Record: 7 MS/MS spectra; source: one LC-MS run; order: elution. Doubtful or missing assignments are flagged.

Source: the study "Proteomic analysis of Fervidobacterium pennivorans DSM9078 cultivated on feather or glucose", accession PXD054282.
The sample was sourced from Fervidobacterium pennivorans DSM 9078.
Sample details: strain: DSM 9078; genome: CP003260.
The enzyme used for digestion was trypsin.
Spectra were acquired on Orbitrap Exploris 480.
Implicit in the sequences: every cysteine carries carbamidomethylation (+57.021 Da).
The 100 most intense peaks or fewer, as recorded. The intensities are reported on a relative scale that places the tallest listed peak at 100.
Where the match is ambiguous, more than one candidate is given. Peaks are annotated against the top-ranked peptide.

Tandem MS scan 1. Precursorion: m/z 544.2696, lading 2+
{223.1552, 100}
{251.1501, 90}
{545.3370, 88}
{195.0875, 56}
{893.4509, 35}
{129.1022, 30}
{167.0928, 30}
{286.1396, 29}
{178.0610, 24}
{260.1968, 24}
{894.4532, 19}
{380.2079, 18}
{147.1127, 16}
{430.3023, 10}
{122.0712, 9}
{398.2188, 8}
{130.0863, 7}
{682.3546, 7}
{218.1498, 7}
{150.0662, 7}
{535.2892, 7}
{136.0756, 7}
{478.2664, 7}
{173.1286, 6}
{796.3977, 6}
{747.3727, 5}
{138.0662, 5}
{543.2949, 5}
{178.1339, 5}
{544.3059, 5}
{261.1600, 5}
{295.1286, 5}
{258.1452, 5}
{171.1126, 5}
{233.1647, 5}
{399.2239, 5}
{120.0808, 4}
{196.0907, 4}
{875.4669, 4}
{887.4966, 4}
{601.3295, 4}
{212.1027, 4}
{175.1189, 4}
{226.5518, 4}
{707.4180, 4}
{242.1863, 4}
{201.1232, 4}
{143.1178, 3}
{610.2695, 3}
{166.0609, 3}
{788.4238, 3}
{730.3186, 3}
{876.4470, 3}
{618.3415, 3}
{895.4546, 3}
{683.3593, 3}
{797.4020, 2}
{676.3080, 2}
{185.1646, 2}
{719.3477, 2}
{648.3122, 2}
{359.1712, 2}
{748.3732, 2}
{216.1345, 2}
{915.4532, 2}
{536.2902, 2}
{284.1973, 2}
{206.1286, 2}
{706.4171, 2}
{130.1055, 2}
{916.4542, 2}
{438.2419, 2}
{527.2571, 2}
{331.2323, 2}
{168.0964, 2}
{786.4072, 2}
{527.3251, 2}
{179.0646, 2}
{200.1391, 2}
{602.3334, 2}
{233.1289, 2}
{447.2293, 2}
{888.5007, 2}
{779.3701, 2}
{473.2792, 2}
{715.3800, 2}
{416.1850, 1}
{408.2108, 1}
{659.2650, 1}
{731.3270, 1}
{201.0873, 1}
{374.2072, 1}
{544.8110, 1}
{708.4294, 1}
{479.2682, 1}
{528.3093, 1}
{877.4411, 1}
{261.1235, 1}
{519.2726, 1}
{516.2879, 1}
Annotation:
y1+ +K	147.1127
y2+ +A	218.1498
y4+ +PY	478.2664
y5+ +G	535.2892
y6+ +F	682.3546
y7+ +N	796.3977
y8+ +P	893.4509
y8++	447.2293
b2+ +GH	195.0875
b6+	610.2695
y1-H2O+	129.1022
y1-NH3+	130.0863
y2-H2O+	200.1391
y2-NH3+	201.1232
y7-NH3+	779.3701
a2+	167.0928
internal-PNF	359.1712
internal-PNFGPY	676.3080
Imm-F	120.0808
Imm-Y	136.0756
y1-H2O+ isotope	130.1055
a2+ isotope	168.0964
b2+ isotope	196.0907
y4+ isotope	479.2682
y5+ isotope	536.2902
y6+ isotope	683.3593
y7+ isotope	797.4020
y8+ isotope	894.4532
y8+ 2nd isotope	895.4546
Sequences that fit:
#1 GHPNFGPYAK (confidence 99%)
Mass error: -0.0 ppm | From protein: HD superfamily hydrolase of NAD metabolism (Ferpe_0964, H9UC31) | Location: 117-126 | Observed mass: 1086.525 Da | Termini: one end was not made by the enzyme | Residues the ladder does not order: G1-H2, P7-Y8

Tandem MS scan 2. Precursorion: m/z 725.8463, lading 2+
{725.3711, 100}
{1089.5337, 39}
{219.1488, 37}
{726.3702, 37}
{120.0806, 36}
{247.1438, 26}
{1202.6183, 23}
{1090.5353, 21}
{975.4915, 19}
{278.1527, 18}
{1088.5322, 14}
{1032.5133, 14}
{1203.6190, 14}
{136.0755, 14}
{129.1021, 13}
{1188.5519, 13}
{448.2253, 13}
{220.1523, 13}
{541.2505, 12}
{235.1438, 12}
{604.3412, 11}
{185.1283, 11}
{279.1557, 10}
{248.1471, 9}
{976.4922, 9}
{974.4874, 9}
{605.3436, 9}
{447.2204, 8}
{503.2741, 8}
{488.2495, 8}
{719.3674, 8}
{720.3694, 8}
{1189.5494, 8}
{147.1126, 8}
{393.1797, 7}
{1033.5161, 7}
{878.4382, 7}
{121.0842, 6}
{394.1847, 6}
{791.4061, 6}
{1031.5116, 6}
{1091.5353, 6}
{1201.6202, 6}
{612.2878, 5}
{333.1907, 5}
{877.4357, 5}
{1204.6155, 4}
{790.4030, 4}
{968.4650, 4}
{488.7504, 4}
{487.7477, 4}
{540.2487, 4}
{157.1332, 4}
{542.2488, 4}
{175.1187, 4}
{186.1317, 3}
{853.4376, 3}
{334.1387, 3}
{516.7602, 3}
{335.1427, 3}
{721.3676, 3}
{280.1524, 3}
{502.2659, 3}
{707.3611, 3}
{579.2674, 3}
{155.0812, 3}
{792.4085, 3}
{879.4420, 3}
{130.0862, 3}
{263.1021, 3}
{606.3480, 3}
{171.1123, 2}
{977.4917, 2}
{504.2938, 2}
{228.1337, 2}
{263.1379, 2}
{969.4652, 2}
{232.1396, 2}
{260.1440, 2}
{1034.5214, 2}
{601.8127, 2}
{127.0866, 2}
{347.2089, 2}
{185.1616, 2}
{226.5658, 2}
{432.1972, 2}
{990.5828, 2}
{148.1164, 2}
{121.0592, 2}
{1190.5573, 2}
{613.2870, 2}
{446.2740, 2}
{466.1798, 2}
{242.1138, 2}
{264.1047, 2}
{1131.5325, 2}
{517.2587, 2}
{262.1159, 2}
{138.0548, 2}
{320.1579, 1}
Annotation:
y1+ +R	175.1187
y7+	853.4376
y8+ +D	968.4650
y9+ +Y	1131.5325
y10+ +G	1188.5519
b2+ +YV	263.1379
b3+ +G	320.1579
a2+	235.1438
Imm-Y	136.0755
y8+ isotope	969.4652
y10+ isotope	1189.5494
y10+ 2nd isotope	1190.5573
Sequences that fit:
#1 YVGYDSYESVIR (confidence 90%)
Mass error: +0.3 ppm | From protein: Periplasmic component of amino acid ABC-type transporter/signal transduction system (Ferpe_1881, H9UEI7) | Location: 150-161 | Observed mass: 1449.678 Da | Termini: one end was not made by the enzyme | Residues the ladder does not order: Y1-V2, S6-I11

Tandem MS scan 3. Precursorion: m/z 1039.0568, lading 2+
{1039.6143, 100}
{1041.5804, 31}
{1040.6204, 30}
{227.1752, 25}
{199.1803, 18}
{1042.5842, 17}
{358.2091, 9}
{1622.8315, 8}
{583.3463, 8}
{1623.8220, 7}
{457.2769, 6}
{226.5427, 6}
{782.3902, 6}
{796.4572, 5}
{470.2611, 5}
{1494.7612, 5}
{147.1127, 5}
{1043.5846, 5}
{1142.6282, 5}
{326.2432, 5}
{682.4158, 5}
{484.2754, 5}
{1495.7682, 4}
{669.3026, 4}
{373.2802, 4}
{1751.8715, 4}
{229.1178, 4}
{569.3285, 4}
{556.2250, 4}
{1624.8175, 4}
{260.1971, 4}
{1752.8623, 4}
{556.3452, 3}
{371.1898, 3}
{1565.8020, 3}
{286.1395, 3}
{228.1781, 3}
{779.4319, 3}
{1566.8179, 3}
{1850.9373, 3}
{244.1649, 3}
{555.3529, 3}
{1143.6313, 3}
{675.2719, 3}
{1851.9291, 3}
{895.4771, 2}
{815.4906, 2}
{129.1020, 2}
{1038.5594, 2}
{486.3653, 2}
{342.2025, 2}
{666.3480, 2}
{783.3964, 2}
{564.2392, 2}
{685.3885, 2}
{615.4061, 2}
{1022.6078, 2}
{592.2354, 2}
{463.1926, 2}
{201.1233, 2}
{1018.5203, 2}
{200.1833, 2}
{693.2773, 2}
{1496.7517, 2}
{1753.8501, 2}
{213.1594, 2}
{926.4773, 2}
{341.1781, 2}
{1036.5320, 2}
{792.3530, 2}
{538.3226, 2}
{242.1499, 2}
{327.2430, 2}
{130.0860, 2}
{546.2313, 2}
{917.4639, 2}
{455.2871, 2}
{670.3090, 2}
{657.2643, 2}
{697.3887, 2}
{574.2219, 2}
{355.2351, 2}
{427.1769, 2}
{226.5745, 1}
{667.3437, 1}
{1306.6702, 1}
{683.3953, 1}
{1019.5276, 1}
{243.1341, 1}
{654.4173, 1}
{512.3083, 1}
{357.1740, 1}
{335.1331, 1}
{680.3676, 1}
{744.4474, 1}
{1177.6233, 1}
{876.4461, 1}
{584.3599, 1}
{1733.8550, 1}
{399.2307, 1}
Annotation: -
Sequences that fit: no reliable match
Observed mass: 2076.099 Da

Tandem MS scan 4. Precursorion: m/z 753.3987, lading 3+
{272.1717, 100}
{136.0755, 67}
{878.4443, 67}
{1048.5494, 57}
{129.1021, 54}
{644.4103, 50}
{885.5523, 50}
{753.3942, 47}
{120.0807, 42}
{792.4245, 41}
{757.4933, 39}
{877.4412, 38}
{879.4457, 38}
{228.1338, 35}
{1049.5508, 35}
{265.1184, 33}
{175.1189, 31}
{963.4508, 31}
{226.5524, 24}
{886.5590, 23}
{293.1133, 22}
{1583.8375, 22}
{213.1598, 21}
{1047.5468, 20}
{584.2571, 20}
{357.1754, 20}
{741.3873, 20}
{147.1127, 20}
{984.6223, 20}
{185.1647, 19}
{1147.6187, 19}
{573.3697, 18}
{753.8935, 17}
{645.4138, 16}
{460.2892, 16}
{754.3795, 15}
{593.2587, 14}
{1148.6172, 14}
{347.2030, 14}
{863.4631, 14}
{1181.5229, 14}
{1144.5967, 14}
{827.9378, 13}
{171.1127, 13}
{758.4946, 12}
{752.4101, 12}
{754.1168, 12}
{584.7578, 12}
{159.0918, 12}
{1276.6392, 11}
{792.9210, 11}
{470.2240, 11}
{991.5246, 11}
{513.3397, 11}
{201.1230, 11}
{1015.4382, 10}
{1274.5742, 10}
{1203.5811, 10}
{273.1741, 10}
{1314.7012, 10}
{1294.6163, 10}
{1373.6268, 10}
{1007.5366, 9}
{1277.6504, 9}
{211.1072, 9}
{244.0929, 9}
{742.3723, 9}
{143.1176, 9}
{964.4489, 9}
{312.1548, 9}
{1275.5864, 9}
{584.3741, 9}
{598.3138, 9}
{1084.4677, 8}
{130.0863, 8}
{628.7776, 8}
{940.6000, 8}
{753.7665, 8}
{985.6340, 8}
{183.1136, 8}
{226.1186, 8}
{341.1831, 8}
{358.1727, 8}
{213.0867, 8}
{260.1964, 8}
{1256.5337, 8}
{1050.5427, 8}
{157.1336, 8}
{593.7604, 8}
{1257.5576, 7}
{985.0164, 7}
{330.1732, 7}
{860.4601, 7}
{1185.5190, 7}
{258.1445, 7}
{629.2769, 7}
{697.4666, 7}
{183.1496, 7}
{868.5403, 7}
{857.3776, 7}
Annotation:
y1+ +R	175.1189
y3+ +TA	347.2030
y4+ +L	460.2892
y5+ +L	573.3697
y6+ +A	644.4103
y7+ +I	757.4933
y8+ +Q	885.5523
y9+ +V	984.6223
b7+	857.3776
b9+ +TG	1015.4382
b12+ +STA	1274.5742
b13+ +V	1373.6268
y3-NH3+	330.1732
y20-NH3++	1047.5468
b5-H2O++	312.1548
b10-H2O+	1084.4677
b11-H2O+	1185.5190
b11-H2O++	593.2587
b12-H2O++	628.7776
precursor+++	753.3942
Imm-F	120.0807
b11-H2O++ isotope	593.7604
b12-H2O++ isotope	629.2769
y6+ isotope	645.4138
y7+ isotope	758.4946
y8+ isotope	886.5590
y9+ isotope	985.6340
b12+ isotope	1275.5864
Sequences that fit:
#1 FQIHDTDTGSTAVQIALLTAR (confidence 99%)
Mass error: +1.8 ppm | From protein: Small ribosomal subunit protein uS15 (rpsO, H9UEM3) | Location: 10-30 | Observed mass: 2257.174 Da | Termini: one end was not made by the enzyme | Residues the ladder does not order: F1-D7, T8-G9, S10-A12, T19-A20

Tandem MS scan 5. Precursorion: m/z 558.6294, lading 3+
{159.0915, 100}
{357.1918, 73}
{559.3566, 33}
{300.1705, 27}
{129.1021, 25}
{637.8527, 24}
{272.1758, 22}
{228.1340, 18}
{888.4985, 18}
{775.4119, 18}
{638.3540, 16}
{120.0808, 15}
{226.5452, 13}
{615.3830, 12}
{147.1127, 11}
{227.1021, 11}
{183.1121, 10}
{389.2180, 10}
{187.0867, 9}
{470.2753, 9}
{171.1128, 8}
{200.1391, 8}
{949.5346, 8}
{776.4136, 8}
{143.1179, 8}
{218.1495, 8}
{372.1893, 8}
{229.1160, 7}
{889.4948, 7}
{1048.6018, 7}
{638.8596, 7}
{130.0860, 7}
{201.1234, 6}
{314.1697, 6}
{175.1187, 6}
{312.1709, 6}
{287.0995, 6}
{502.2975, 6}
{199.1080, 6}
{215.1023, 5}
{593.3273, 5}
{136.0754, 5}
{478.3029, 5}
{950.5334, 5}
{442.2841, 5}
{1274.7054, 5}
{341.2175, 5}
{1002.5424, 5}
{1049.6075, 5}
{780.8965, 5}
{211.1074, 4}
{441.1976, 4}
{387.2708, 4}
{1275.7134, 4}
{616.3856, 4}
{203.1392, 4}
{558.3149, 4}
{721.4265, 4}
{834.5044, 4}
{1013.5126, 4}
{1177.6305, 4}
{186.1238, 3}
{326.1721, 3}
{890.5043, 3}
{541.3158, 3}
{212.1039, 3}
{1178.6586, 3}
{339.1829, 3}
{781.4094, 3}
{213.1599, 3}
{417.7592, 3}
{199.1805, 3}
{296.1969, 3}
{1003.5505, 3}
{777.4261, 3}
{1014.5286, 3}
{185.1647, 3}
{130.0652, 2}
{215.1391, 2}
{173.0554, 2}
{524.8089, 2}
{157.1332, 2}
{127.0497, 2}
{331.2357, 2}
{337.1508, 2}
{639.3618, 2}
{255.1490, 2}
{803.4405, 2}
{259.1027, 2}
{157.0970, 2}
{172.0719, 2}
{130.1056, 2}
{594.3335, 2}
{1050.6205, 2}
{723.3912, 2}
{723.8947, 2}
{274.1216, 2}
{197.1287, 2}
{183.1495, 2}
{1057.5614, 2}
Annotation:
y1+ +K	147.1127
y2+ +A	218.1495
y3+ +L	331.2357
y4+ +F	478.3029
y5+ +D	593.3273
y6+ +K	721.4265
y7+ +L	834.5044
y7++	417.7592
y8+ +D	949.5346
y9+ +V	1048.6018
y9++	524.8089
y10+ +E	1177.6305
y11+ +P	1274.7054
y11++	637.8527
y13++ +GN	723.3912
y14++ +N[+0.9840]	780.8965
b2+ +LN[+0.9840]	229.1160
y1-H2O+	129.1021
y1-NH3+	130.0860
y2-H2O+	200.1391
b2-H2O+	211.1074
a2+	201.1234
Imm-F	120.0808
y1-H2O+ isotope	130.1056
y5+ isotope	594.3335
y11++ isotope	638.3540
y11++ 2nd isotope	638.8596
y11++ 3rd isotope	639.3618
y13++ isotope	723.8947
y8+ isotope	950.5334
y9+ isotope	1049.6075
y11+ isotope	1275.7134
Sequences that fit:
#1 LN[+0.9840]GNPEVDLKDFLAK (confidence 55%)
#2 LNGN[+0.9840]PEVDLKDFLAK (confidence 40%)
Positional isomers that this scan does not fully resolve.
From protein: Uncharacterized protein (Ferpe_1297, H9UCY1) | Location: 24-38 | Observed mass: 1672.866 Da

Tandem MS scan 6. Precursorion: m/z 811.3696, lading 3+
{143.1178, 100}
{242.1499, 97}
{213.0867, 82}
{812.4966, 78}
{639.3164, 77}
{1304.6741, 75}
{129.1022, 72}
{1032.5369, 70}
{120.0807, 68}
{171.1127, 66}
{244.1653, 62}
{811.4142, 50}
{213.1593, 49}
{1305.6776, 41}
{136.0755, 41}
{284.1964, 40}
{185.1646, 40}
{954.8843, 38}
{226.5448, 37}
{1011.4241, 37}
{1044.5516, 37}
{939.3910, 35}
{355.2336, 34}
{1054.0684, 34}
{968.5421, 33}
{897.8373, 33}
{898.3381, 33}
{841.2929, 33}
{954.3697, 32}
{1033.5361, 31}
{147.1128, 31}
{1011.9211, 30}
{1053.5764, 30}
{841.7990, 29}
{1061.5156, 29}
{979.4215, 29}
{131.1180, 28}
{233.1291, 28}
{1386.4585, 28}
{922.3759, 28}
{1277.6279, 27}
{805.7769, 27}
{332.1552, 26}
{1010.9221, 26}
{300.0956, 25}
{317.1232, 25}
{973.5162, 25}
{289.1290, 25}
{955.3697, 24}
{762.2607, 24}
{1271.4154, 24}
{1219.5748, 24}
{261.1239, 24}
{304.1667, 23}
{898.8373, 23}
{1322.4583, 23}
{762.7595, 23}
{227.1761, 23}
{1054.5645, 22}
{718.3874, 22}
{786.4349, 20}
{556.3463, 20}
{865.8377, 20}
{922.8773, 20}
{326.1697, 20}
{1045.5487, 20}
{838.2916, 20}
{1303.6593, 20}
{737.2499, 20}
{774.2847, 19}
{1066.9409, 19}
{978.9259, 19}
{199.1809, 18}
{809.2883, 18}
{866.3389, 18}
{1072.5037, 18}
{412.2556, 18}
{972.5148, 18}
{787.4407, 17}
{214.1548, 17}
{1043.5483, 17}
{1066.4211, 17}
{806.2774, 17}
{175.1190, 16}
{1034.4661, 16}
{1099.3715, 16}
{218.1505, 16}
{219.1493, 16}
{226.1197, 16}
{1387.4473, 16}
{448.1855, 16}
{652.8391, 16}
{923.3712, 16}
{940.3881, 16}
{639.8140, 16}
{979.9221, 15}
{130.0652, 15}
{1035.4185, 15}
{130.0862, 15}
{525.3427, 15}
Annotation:
y1+ +K	147.1128
y4+ +M[+15.9949]N[-17.0265]G	448.1855
y6+ +CE	737.2499
y9+ +CTT	1099.3715
y11+ +GD	1271.4154
y12+ +D	1386.4585
y13++ +H	762.2607
y14++ +S	805.7769
y15++ +A	841.2929
y16++ +L	897.8373
y17++ +L	954.3697
y18++ +L	1010.9221
b2+ +GI	171.1127
b3+ +L	284.1964
b4+ +Q	412.2556
b5+ +L	525.3427
y1-H2O+	129.1022
y1-NH3+	130.0862
y12-CH4SO+	1322.4583
y16-CH4SO++	865.8377
y17-CH4SO++	922.3759
y18-CH4SO++	978.9259
a2+	143.1178
internal-ILQ	355.2336
y13++ isotope	762.7595
y14++ isotope	806.2774
y15++ isotope	841.7990
y16-CH4SO++ isotope	866.3389
y16++ isotope	898.3381
y16++ 2nd isotope	898.8373
y17-CH4SO++ isotope	922.8773
y17-CH4SO++ 2nd isotope	923.3712
y18-CH4SO++ isotope	979.4215
y18-CH4SO++ 2nd isotope	979.9221
y18++ isotope	1011.4241
y18++ 2nd isotope	1011.9211
Sequences that fit:
#1 GILQLLLASHDGDCTTCEM[+15.9949]N[-17.0265]GK (confidence 75%)
#2 something else (confidence 25%)
Observed mass: 2431.087 Da

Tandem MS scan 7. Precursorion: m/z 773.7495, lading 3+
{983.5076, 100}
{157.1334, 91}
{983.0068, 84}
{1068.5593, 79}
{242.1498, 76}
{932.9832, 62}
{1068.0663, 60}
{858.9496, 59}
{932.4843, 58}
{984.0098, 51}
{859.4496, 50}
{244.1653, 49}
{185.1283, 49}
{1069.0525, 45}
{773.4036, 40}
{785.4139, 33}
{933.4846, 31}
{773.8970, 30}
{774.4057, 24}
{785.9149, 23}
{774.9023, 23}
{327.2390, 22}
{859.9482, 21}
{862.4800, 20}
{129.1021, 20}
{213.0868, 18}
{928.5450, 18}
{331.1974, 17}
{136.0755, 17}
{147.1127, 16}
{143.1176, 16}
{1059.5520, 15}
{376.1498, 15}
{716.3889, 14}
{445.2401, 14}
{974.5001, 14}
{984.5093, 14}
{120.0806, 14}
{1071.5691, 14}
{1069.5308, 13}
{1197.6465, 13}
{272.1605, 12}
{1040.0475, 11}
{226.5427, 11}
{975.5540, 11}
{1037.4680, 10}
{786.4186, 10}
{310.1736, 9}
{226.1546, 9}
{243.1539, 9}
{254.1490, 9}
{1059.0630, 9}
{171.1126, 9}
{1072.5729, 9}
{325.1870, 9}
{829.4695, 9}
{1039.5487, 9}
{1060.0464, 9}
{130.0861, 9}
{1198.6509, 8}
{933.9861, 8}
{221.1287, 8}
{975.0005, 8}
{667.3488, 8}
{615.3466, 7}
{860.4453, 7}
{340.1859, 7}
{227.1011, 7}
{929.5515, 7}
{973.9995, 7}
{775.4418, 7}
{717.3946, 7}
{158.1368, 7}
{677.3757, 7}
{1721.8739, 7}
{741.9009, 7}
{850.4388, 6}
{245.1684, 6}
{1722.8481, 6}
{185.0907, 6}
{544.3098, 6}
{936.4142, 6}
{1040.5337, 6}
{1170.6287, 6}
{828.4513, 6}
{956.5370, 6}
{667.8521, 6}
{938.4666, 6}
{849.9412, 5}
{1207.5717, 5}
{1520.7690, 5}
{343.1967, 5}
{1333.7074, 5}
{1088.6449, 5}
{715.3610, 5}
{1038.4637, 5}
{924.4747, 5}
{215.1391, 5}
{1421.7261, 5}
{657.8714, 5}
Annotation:
y1+ +K	147.1127
y2+ +P	244.1653
y3+ +S	331.1974
y4+ +N	445.2401
y5+ +V	544.3098
y6+ +A	615.3466
y7+ +T	716.3889
y8+ +L	829.4695
y9+ +V	928.5450
y12+ +PGN[+0.9840]	1197.6465
y13++ +R	677.3757
y14++ +E	741.9009
y15++ +S	785.4139
y16++ +F	858.9496
y17++ +F	932.4843
y18++ +T	983.0068
y19++ +L	1039.5487
y20++ +G	1068.0663
b2+ +AL	185.1283
b3+ +G	242.1498
y1-H2O+	129.1021
y1-NH3+	130.0861
y2-H2O+	226.1546
y16-H2O++	849.9412
y16-NH3++	850.4388
y18-H2O++	973.9995
y18-NH3++	974.5001
y20-H2O++	1059.0630
y20-NH3++	1059.5520
a2+	157.1334
internal-LG-CO	143.1176
internal-LG	171.1126
internal-SP	185.0907
internal-LT	215.1391
internal-GLT-H2O	254.1490
internal-GLT	272.1605
Imm-F	120.0806
a2+ isotope	158.1368
b3+ isotope	243.1539
y2+ isotope	245.1684
y7+ isotope	717.3946
y15++ isotope	785.9149
y15++ 2nd isotope	786.4186
y16++ isotope	859.4496
y16++ 2nd isotope	859.9482
y16++ 3rd isotope	860.4453
y9+ isotope	929.5515
y17++ isotope	932.9832
y17++ 2nd isotope	933.4846
y17++ 3rd isotope	933.9861
y18-NH3++ isotope	975.0005
y18++ isotope	983.5076
y18++ 2nd isotope	984.0098
y18++ 3rd isotope	984.5093
y19++ isotope	1040.0475
y20-NH3++ isotope	1060.0464
y20++ isotope	1068.5593
y20++ 2nd isotope	1069.0525
y12+ isotope	1198.6509
Sequences that fit:
#1 ALGLTFFSERPGN[+0.9840]VLTAVNSPK (confidence 95%)
Mass error: -0.2 ppm | From protein: Serine-pyruvate aminotransferase/archaeal aspartate aminotransferase (Ferpe_0342, H9UAE0) | Location: 278-299 | Observed mass: 2318.227 Da | Residues the ladder does not order: A1-L2, P11-N13